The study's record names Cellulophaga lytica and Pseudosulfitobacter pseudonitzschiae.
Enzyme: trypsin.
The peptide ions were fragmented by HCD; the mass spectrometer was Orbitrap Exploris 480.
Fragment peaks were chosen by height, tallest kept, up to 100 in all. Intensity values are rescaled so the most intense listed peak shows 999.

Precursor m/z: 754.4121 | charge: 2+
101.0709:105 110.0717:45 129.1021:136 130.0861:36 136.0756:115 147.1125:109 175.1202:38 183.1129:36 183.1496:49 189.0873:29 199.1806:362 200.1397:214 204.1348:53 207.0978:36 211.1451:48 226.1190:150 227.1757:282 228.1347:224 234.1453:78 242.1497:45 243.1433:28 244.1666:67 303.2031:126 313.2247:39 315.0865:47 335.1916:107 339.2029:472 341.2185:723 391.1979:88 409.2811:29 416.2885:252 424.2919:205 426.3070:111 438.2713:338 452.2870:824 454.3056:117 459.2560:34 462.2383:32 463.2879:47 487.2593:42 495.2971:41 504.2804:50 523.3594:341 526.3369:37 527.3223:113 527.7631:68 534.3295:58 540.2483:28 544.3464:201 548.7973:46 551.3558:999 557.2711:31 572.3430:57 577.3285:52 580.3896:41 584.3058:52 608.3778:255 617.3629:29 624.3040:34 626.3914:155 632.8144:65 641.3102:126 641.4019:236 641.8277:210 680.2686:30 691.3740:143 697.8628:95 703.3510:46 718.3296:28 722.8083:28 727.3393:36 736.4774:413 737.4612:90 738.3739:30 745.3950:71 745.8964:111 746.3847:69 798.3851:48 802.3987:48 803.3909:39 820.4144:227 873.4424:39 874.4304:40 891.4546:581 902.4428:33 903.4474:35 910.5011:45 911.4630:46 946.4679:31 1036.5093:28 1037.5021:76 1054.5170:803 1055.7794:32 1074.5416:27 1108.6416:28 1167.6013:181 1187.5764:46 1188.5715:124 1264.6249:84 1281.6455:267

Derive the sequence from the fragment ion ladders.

For precursor m/z 754.4121 and charge 2+: neutral mass 1506.810 Da.

Take water plus a proton (19.018) as the start and read the y series from the C-terminus:
y1 147.1125: +128.0947 = K
y2 234.1453: +87.0328 = S
y3 335.1916: +101.0463 = T
y4 463.2879: +128.0963 = K
y5 577.3285: +114.0406 = N
y6 691.3740: +114.0455 = N
y7 820.4144: +129.0404 = E
y8 891.4546: +71.0402 = A
y9 1054.5170: +163.0624 = Y
y10 1167.6013: +113.0843 = L/I
y11 1281.6455: +114.0442 = N
Delta mass, final y ion to intact peptide (MH+): 226.17 = a gap consistent with L/I + L/I

b ions read from the N-terminal end; the starting point is a proton (1.007):
b2 227.1757: +226.1684 = a gap consistent with L/I + L/I
b3 341.2185: +114.0428 = N
b4 454.3056: +113.0871 = L/I
b5 617.3629: +163.0573 = Y

Putting the steps together: <226.1684>NLYAENNKTSK. This is not a full sequence. L is written for L/I.

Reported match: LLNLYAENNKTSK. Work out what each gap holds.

LL weighs 226.168, for the gap of 226.1684.
The whole peptide comes to 1506.804 Da, against 1506.810 measured.

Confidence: 0.99
Peaks accounted for: [(147.1125, "y1"), (234.1453, "y2"), (335.1916, "y3"), (463.2879, "y4"), (577.3285, "y5"), (691.3740, "y6"), (820.4144, "y7"), (891.4546, "y8"), (1054.5170, "y9"), (527.7631, "y9++"), (1167.6013, "y10"), (584.3058, "y10++"), (1281.6455, "y11"), (697.8628, "y12++"), (227.1757, "b2"), (341.2185, "b3"), (454.3056, "b4"), (617.3629, "b5"), (129.1021, "y1-H2O"), (130.0861, "y1-NH3"), (802.3987, "y7-H2O"), (803.3909, "y7-NH3"), (873.4424, "y8-H2O"), (874.4304, "y8-NH3"), (1036.5093, "y9-H2O"), (1264.6249, "y11-NH3"), (632.8144, "y11-NH3++"), (199.1806, "a2"), (313.2247, "a3"), (426.3070, "a4"), (745.8964, "prec-NH3++"), (391.1979, "int(NLY)"), (462.2383, "int(NLYA)"), (504.2804, "int(LNLY)"), (136.0756, "imm(Y)")]